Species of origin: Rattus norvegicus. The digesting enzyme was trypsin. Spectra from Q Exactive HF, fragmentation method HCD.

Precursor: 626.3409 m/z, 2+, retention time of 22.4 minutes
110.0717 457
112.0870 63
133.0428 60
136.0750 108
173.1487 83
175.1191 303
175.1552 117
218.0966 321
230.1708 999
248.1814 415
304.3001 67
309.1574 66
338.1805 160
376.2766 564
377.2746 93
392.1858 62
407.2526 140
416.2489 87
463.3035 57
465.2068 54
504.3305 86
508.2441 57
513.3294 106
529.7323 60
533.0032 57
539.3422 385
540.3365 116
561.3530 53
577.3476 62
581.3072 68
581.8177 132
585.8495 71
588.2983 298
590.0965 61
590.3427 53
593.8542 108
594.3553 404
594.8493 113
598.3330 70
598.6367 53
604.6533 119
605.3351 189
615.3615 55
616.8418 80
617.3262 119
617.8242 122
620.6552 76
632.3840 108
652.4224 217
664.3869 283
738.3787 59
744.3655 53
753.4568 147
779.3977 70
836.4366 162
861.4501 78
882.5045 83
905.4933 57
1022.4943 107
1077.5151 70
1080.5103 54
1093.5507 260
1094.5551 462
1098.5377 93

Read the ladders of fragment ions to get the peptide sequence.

Precursor at m/z 626.3409 and 2+, hence neutral mass 1250.667 Da.

y series read C-terminus first; origin at water plus a proton (19.018):
y1 376.2766: +357.2588 = K(+229.16)
y2 463.3035: +87.0269 = S
y3 577.3476: +114.0441 = N
y4 664.3869: +87.0393 = S
y5 779.3977: +115.0108 = D
y6 836.4366: +57.0389 = G
Gap from the last y ion to MH+: 415.24 = W with the terminal +229.16

Reading from the N-terminal end, the b series starts at a proton (1.007):
b1 416.2489: +415.2416 = W with the terminal +229.16
b3 588.2983: +172.0494 = a gap that could be D + G

The spectrum is assigned to (+229.16)-WGDSNSK(+229.16), calculated mass 1250.666 Da.

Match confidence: high
Fragment annotation: cleaved tag = 230.1708 | y1 = 376.2766 | b1 = 416.2489 | y2 = 463.3035 | y3 = 577.3476 | b3 = 588.2983 | precursor-H2O(2+) = 617.3262 | precursor-NH3(2+) = 617.8242 | y4 = 664.3869 | y5 = 779.3977 | y6 = 836.4366